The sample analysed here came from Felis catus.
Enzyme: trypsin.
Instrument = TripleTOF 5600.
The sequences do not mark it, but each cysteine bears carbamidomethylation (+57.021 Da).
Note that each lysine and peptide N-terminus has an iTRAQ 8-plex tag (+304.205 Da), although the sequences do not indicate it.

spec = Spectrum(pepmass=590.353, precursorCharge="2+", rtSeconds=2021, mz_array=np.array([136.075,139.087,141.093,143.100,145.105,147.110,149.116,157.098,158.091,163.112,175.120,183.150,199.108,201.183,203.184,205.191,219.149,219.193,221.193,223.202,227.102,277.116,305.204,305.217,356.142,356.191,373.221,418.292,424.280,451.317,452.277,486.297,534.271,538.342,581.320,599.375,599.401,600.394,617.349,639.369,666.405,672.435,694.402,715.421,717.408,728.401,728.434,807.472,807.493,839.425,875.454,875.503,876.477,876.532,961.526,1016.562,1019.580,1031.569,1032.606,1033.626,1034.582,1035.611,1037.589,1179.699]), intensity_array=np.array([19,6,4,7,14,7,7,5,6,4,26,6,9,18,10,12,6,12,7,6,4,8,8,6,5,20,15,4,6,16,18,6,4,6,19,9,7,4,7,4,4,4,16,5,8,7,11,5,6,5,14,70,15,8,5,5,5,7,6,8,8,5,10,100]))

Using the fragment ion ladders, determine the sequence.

Precursor neutral mass is 1178.691 Da (m/z 590.353, charge state 2+).

The y-ion series, read from the C-terminus, with a start of 19.018 (water plus a proton):
y1 175.120: +156.102 = R
y3 373.221: +198.101 = a gap consistent with P + T
y4 486.297: +113.076 = L/I
y6 728.434: +242.137 = a gap consistent with E + L/I
MH+ exceeds the last y ion by 451.26, corresponding to F with the terminal +304.21

b ions: N-terminus first, starting mass one proton (1.007):
b1 452.277: +451.270 = F with the terminal +304.21
b2 581.320: +129.043 = E
b3 694.402: +113.082 = L/I
b4 807.493: +113.091 = L/I
From the last b ion up to MH+ less water: 354.20 = unidentified residues

From these steps alone: FELL[gap 198.101]R. L = Leu or Ile.

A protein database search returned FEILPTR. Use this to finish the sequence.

PT weighs 198.100, for the gap of 198.101.
Its calculated mass is 1178.697 Da, and the precursor gives 1178.691.

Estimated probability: 95%
Peak identities:
- 158.09: y1-NH3
- 175.12: y1
- 356.19: y3-NH3
- 373.22: y3
- 424.28: a1
- 452.28: b1
- 486.30: y4
- 581.32: b2
- 666.41: a3
- 694.40: b3
- 728.43: y6
- 807.49: b4
- 1179.70: precursor